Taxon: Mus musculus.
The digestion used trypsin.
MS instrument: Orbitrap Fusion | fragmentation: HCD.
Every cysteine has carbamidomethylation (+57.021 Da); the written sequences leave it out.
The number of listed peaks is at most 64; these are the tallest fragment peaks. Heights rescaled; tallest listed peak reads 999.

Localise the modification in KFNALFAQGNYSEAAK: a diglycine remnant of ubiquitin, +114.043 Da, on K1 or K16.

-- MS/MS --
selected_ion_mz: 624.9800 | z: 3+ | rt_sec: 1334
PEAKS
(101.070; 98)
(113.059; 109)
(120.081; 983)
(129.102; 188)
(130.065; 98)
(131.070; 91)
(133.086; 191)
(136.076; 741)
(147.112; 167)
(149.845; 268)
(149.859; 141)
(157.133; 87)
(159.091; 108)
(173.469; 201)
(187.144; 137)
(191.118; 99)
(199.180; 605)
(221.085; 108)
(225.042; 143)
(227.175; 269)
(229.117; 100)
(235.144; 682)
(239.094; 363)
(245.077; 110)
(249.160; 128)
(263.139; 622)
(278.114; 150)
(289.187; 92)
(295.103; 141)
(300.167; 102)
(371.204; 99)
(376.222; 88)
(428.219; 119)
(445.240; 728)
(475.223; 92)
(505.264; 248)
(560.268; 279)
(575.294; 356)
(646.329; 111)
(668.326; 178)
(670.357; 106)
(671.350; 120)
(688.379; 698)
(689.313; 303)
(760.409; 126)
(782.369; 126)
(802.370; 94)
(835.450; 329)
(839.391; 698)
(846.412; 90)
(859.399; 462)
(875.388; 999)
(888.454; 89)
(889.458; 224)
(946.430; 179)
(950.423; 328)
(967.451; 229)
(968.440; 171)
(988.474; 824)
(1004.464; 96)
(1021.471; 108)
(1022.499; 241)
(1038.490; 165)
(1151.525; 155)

The evidence from b4+ at 575.294, b5+ at 688.379 and y8+ at 839.391 fits K1 and not K16. The modification lies on K1, hence K(+114.04)FNALFAQGNYSEAAK.

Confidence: 99%
Marked peaks: 101.070 Q immonium | 120.081 F immonium | 129.102 y1-H2O+ | 136.076 Y immonium | 147.112 y1+ | 278.114 int NY | 289.187 y3+ | 475.223 y9-H2O++ | 505.264 y5+ | 575.294 b4+ | 668.326 y6+ | 671.350 b5-NH3+ | 688.379 b5+ | 782.369 y7+ | 835.450 b6+ | 839.391 y8+ | 889.458 b7-NH3+ | 950.423 y9-NH3+ | 967.451 y9+ | 1038.490 y10+
Another precursor seems to contribute: VYLWEDPNSK, 2+, precursor 625.81. Ions: 263.139 b2+ | 376.222 b3+ | 445.240 y4+ | 560.268 y5+ | 689.313 y6+ | 875.388 y7+ | 988.474 y8+